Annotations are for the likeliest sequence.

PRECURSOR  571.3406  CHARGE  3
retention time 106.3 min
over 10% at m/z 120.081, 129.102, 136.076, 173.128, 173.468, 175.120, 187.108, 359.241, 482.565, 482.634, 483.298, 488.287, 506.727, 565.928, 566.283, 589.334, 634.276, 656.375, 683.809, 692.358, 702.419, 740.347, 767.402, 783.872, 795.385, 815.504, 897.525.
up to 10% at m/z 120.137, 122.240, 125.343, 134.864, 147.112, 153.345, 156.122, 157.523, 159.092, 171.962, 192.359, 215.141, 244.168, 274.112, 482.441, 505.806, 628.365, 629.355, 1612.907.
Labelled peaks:
  702.42 y6
  589.33 y5
  815.50 y7
  175.12 y1
  656.38 b5
  359.24 y3
  897.53 b7
  488.29 y4
  505.81 b8^2
Suggested sequence: RKELELQILTEAIR, probability 99%
Modifications: none | Molecular formula: C75H134N22O23 | Precursor mass error: +0.4 ppm | Explained intensity: 31% | Bond coverage: 7 of 13 | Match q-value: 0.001 | Protein: Rho guanine nucleotide exchange factor 7 (ARHGEF7, Q14155) | Precursor neutral mass: 1711.000 Da

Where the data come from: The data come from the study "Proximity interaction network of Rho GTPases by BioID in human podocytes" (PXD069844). Source species: Homo sapiens. Cleavage enzyme: trypsin. The measurements were made on Orbitrap Fusion.